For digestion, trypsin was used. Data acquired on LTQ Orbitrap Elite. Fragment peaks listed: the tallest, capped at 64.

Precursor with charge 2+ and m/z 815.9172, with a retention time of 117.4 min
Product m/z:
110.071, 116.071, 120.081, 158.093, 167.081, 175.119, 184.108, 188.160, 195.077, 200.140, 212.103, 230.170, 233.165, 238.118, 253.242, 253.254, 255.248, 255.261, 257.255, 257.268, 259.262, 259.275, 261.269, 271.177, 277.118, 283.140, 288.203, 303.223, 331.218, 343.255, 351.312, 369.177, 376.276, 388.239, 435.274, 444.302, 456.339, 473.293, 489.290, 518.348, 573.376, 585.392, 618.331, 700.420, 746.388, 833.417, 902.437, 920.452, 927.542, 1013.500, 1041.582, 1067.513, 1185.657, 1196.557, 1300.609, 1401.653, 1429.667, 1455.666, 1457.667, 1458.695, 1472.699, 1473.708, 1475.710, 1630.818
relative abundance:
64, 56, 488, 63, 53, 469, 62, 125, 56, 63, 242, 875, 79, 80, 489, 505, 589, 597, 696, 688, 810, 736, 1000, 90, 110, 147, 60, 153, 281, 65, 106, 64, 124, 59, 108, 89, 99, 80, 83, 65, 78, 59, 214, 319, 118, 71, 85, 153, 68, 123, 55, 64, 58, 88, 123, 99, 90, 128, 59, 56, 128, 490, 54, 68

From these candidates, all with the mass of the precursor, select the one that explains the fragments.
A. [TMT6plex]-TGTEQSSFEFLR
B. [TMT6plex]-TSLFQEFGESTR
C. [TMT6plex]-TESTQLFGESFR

Answer: A ([TMT6plex]-TGTEQSSFEFLR).

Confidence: 99%
Assigned peaks:
120.08 → imm F
158.09 → y1-NH3+
175.12 → y1+
230.17 → intact tag
271.18 → y2-NH3+
288.20 → y2+
303.22 → a1+
331.22 → b1+
388.24 → b2+
435.27 → y3+
489.29 → b3+
618.33 → b4+
746.39 → b5+
833.42 → b6+
902.44 → b7-H2O+
920.45 → b7+
1013.50 → y8+
1067.51 → b8+
1196.56 → b9+
1300.61 → y11+
1630.82 → precursor+